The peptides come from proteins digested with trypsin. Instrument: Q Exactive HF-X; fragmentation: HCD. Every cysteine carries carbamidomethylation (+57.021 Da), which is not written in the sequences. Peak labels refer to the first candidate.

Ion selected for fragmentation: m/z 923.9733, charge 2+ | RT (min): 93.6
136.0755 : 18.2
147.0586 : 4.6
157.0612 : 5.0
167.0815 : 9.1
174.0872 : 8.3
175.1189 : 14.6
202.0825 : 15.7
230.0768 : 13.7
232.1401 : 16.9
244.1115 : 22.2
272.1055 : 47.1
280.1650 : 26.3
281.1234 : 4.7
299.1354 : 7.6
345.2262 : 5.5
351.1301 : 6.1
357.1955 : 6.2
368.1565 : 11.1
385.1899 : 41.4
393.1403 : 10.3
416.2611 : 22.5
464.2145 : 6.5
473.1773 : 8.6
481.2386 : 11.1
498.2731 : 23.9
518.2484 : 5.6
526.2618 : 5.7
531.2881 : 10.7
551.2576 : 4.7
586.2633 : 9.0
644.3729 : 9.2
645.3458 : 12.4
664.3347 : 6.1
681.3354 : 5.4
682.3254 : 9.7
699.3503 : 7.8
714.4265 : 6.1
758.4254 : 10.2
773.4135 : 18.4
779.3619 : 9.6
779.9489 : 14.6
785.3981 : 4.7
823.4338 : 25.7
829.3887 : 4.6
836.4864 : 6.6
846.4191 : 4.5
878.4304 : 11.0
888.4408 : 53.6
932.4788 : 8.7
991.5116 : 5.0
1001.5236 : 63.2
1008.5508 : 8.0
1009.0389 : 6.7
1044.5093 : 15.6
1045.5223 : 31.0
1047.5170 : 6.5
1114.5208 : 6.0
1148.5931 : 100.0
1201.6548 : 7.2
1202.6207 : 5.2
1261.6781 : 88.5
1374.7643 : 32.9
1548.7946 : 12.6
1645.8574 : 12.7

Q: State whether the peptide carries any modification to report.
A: Yes; methylation on R16.

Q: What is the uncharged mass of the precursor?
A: 1845.932 Da; that is (m/z − 1.00728) times 2.

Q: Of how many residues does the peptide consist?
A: 16 residues.

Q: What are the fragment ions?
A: 345.23 (y3 +VGR[Methyl]) | 416.26 (y4 +A) | 531.29 (y5 +D) | 644.37 (y6 +I) | 773.41 (y7 +E) | 888.44 (y8 +D) | 1001.52 (y9 +I) | 1148.59 (y10 +F) | 1261.68 (y11 +I) | 1374.76 (y12 +I) | 473.18 (b4) | 586.26 (b5 +I) | 699.35 (b6 +I) | 846.42 (b7 +F) | 681.34 (b6-H2O) | 682.33 (b6-NH3) | 829.39 (b7-NH3)

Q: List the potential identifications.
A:
1. QSPCIIFIDEIDAVGR[Methyl]	0.95

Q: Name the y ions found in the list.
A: y3, y4, y5, y6, y7, y8, y9, y10, y11 and y12.

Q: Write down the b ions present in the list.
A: b4, b5, b6 and b7.

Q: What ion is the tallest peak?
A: The identity of the m/z 1148.5931 peak is y10: the last 10 residues (FIDEIDAVGR), charge 1+.